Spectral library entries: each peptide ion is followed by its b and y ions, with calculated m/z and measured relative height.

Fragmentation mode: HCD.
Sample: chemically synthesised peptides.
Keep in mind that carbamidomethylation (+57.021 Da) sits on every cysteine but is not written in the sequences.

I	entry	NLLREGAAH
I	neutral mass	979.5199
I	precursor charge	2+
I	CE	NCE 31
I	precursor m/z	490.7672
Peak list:
156.077 = 999 = y1
227.114 = 130 = y2
228.134 = 80 = b2
341.218 = 20 = b3
355.172 = 30 = y4
377.204 = 50 = y7++
433.746 = 60 = y8++
484.215 = 20 = y5
497.319 = 40 = b4
626.362 = 30 = b5
640.316 = 60 = y6
683.383 = 30 = b6
753.400 = 180 = y7
754.421 = 210 = b7
825.458 = 769 = b8
866.484 = 30 = y8

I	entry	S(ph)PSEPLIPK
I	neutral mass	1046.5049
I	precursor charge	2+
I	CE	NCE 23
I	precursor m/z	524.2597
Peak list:
147.113 = 70 = y1
244.166 = 999 = y2
265.058 = 150 = b2
352.090 = 40 = b3
357.250 = 50 = y3
440.761 = 70 = y8++
481.133 = 100 = b4
567.386 = 380 = y5
691.270 = 30 = b6
696.429 = 150 = y6
783.461 = 150 = y7
804.354 = 190 = b7

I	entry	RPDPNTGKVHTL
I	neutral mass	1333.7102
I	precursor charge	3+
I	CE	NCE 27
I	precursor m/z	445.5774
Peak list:
132.102 = 60 = y1
233.150 = 290 = y2
254.161 = 170 = b2
290.646 = 40 = b5++
327.700 = 40 = y6++
341.169 = 70 = b6++
369.188 = 999 = b3
369.680 = 20 = b7++
378.224 = 70 = y7++
433.728 = 10 = b8++
435.246 = 10 = y8++
466.241 = 190 = b4
469.277 = 110 = y4
483.262 = 80 = b9++
483.772 = 360 = y9++
551.791 = 789 = b10++
580.284 = 340 = b5
589.812 = 20 = y11++
597.372 = 50 = y5
602.315 = 170 = b11++
654.393 = 240 = y6
681.331 = 30 = b6
738.353 = 60 = b7
755.441 = 130 = y7
866.448 = 10 = b8
869.484 = 30 = y8
965.516 = 20 = b9
966.537 = 20 = y9

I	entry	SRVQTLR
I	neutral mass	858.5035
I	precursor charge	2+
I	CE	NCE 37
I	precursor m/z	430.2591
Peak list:
175.119 = 999 = y1
236.137 = 33 = b4++
244.140 = 131 = b2
286.661 = 49 = b5++
288.203 = 82 = y2
343.209 = 65 = b3
386.743 = 65 = y6++
389.251 = 246 = y3
471.267 = 197 = b4
517.309 = 459 = y4
572.315 = 344 = b5
616.378 = 786 = y5
685.399 = 98 = b6

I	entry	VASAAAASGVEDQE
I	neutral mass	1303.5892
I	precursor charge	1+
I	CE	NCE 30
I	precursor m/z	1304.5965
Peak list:
276.119 = 450 = y2
400.219 = 649 = b5
471.256 = 999 = b6
542.293 = 619 = b7
686.347 = 599 = b9
763.310 = 789 = y7
834.348 = 529 = y8

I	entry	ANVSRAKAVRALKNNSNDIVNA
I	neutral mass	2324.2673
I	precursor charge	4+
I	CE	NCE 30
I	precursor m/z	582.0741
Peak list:
186.087 = 80 = b2
204.098 = 300 = y2
303.166 = 20 = y3
527.317 = 20 = b10++
560.992 = 20 = b16+++
599.006 = 60 = b17+++
619.378 = 70 = b12++
637.349 = 999 = b18+++
652.036 = 20 = y18+++
675.043 = 629 = b19+++
683.425 = 20 = b13++
708.066 = 200 = b20+++
714.070 = 10 = y20+++
746.081 = 80 = b21+++
797.468 = 20 = b15++
898.006 = 20 = b17++
955.519 = 60 = b18++
1012.061 = 30 = b19++

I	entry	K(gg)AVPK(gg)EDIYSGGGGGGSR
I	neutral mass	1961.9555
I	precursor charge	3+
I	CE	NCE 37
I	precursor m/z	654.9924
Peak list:
175.119 = 80 = y1
314.182 = 130 = b2
319.172 = 10 = y3
376.194 = 30 = y4
413.251 = 669 = b3
433.215 = 70 = y5
441.246 = 20 = b6++
490.237 = 90 = y6
547.258 = 210 = y7
555.301 = 10 = b8++
604.280 = 569 = y8
606.268 = 10 = y13++
691.312 = 999 = y9
775.863 = 120 = y15++
854.375 = 569 = y10
881.484 = 30 = b6
967.459 = 90 = y11
996.511 = 40 = b7
1082.486 = 90 = y12
1109.595 = 30 = b8
1211.529 = 80 = y13
1453.667 = 20 = y14